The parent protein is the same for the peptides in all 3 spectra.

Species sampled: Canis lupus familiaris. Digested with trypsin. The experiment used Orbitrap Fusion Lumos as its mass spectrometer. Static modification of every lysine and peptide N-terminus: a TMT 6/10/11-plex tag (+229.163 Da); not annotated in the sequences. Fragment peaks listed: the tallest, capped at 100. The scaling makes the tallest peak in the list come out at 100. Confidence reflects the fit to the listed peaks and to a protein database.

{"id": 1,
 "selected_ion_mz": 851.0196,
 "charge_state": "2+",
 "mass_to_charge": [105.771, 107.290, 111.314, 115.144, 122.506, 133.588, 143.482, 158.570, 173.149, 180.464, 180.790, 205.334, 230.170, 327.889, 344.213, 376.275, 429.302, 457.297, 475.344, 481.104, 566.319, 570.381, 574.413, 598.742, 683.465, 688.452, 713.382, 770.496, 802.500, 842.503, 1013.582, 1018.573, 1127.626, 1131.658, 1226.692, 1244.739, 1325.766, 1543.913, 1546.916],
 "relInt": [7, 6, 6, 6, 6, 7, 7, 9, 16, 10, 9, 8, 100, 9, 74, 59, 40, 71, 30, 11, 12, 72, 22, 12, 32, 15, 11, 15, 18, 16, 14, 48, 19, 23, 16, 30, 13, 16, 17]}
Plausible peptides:
1) NILLSENNVVK | secure
Matched peaks:
376.275  y(1)
475.344  y(2)
574.413  y(3)
688.452  y(4)
802.500  y(5)
1018.573  y(7)
1131.658  y(8)
1244.739  y(9)
344.213  b(1)
457.297  b(2)
570.381  b(3)
683.465  b(4)
770.496  b(5)
1013.582  b(7)
1127.626  b(8)
1226.692  b(9)
1325.766  b(10)
429.302  a(2)
842.503  precursor-NH3++
230.170  intact tag

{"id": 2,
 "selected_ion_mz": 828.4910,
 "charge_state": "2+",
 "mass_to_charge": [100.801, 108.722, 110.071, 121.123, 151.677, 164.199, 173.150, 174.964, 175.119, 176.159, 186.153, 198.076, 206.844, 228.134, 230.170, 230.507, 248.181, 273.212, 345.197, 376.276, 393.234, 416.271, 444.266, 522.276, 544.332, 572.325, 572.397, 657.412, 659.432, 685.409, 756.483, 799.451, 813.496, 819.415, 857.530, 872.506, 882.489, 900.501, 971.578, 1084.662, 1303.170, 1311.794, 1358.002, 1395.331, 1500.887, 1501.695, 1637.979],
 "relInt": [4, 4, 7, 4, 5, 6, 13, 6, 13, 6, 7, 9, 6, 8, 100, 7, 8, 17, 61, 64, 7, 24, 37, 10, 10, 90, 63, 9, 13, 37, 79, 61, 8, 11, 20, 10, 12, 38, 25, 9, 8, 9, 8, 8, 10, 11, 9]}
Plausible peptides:
1) DVQINTPSPVK | secure
Matched peaks:
376.276  y(1)
572.397  y(3)
659.432  y(4)
756.483  y(5)
857.530  y(6)
971.578  y(7)
1084.662  y(8)
1311.794  y(10)
345.197  b(1)
444.266  b(2)
572.325  b(3)
685.409  b(4)
799.451  b(5)
900.501  b(6)
882.489  b(6)-H2O
416.271  a(2)
544.332  a(3)
657.412  a(4)
872.506  a(6)
228.134  internal VQ
230.170  intact tag

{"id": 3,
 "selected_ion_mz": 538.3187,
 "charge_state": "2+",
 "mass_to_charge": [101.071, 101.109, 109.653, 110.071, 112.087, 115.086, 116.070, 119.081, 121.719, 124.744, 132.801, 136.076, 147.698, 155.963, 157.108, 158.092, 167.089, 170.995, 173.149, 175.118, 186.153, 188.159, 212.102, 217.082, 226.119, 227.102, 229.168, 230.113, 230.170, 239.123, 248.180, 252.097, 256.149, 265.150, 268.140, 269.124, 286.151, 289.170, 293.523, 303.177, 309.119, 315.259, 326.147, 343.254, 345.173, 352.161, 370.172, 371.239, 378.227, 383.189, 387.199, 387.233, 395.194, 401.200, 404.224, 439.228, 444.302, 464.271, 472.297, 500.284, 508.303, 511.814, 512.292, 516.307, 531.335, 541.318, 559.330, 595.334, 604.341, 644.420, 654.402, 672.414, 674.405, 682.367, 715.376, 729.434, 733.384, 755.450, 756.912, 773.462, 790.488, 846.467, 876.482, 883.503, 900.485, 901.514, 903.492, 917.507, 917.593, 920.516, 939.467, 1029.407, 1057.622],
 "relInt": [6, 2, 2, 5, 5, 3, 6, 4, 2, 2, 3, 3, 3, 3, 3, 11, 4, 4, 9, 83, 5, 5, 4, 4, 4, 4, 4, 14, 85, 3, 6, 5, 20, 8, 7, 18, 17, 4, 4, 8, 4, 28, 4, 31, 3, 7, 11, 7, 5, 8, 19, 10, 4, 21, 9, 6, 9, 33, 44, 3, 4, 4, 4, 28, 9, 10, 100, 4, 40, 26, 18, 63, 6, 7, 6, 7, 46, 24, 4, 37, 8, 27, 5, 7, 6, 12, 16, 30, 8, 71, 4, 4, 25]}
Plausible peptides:
1) IESITQR | secure
Matched peaks:
175.118  y(1)
303.177  y(2)
404.224  y(3)
604.341  y(5)
733.384  y(6)
343.254  b(1)
472.297  b(2)
559.330  b(3)
672.414  b(4)
773.462  b(5)
901.514  b(6)
157.108  y(1)-H2O
158.092  y(1)-NH3
286.151  y(2)-NH3
387.199  y(3)-NH3
500.284  y(4)-NH3
715.376  y(6)-H2O
541.318  b(3)-H2O
654.402  b(4)-H2O
755.450  b(5)-H2O
883.503  b(6)-H2O
315.259  a(1)
444.302  a(2)
531.335  a(3)
644.420  a(4)
212.102  internal TQ-H2O
217.082  internal ES
230.113  internal TQ
101.071  imm(Q)
112.087  imm(R-NH3)
230.170  intact tag

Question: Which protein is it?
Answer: Vascular endothelial growth factor receptor 1 (FLT1, A0A8C0NYS8).

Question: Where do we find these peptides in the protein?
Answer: DVQINTPSPVK (231-241), IESITQR (502-508), NILLSENNVVK (1027-1037).

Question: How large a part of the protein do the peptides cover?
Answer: 29 out of 1337 residues (2%).